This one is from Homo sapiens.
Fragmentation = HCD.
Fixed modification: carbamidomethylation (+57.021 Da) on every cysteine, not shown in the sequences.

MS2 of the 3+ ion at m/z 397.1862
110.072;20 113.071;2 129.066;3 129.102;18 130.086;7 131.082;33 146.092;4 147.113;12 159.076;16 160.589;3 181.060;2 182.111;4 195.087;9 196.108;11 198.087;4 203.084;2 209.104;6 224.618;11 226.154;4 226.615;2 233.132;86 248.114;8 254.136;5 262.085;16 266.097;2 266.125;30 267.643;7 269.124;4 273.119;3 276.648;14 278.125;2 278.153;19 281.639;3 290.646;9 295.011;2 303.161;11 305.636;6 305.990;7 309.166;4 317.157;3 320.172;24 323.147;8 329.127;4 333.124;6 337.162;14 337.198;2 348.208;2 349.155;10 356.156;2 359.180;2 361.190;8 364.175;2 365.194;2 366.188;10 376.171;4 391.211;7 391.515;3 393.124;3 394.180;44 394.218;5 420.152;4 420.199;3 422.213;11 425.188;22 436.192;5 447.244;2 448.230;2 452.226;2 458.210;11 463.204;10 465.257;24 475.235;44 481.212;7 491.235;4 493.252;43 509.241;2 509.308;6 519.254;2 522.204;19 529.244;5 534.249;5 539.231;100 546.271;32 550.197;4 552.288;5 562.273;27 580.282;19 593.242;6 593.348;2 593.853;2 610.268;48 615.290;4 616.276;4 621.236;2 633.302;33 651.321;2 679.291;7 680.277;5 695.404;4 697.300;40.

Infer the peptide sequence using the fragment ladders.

The precursor appears at m/z 397.1862 with charge 3+; its neutral mass is 1188.537 Da.

y ladder, starting at 19.018 for water plus a proton, read from the C-terminus:
y1 147.113: +128.095 = K
y2 278.153: +131.040 = M
y3 425.188: +147.035 = M(+15.99)
y4 539.231: +114.043 = N
y5 610.268: +71.037 = A
y6 697.300: +87.032 = S
Step from the final y ion to the whole peptide (MH+): 492.24 = an unresolved gap

Reading the b ions from the N-terminus, with a proton (1.007) as the start:
b ion 129.066: +128.059 = a gap (could be Q, or A + G, in either order)
b ion 266.125: +137.059 = H
b ion 337.162: +71.037 = A
b ion 394.180: +57.018 = G
b ion 493.252: +99.072 = V
b ion 580.282: +87.030 = S
b ion 651.321: +71.039 = A

So far the sequence reads [128.059 Da]HAGVSANM(+15.99)MK, with masses in place of the unread parts.

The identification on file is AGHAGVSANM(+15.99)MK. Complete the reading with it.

128.059: AG, 128.059 by calculation
Calculated mass 1188.538 Da; observed 1188.537 Da.

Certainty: high, 95%
Could also be: AGHAGVSANMM(+15.99)K: very low, 5%
Assignments, taking the likeliest candidate: {"110.07": "immonium H", "129.07": "b2", "129.10": "y1-H2O", "130.09": "y1-NH3", "131.08": "internal SA-CO", "147.11": "y1", "159.08": "internal SA", "195.09": "internal GH", "209.10": "internal HA", "248.11": "b3-H2O", "262.09": "internal NM(+15.99)", "266.13": "b3", "273.12": "internal SAN", "278.15": "y2", "281.64": "b7-H2O^2", "290.65": "b7^2", "305.64": "y5^2", "309.17": "a4", "317.16": "b8-H2O^2", "323.15": "internal GHAG", "333.12": "internal ANM(+15.99)", "337.16": "b4", "349.16": "y6^2", "361.19": "y3-CH4SO", "365.19": "internal HAGV", "366.19": "a5", "376.17": "b5-H2O", "391.52": "parent-NH3^3", "393.12": "internal NM(+15.99)M", "394.18": "b5", "420.15": "internal SANM(+15.99)", "425.19": "y3", "465.26": "a6", "475.24": "y4-CH4SO", "493.25": "b6", "522.20": "y4-NH3", "539.23": "y4", "546.27": "y5-CH4SO", "552.29": "a7", "562.27": "b7-H2O", "580.28": "b7", "593.24": "y5-NH3", "610.27": "y5", "633.30": "y6-CH4SO", "651.32": "b8", "679.29": "y6-H2O", "680.28": "y6-NH3", "697.30": "y6"}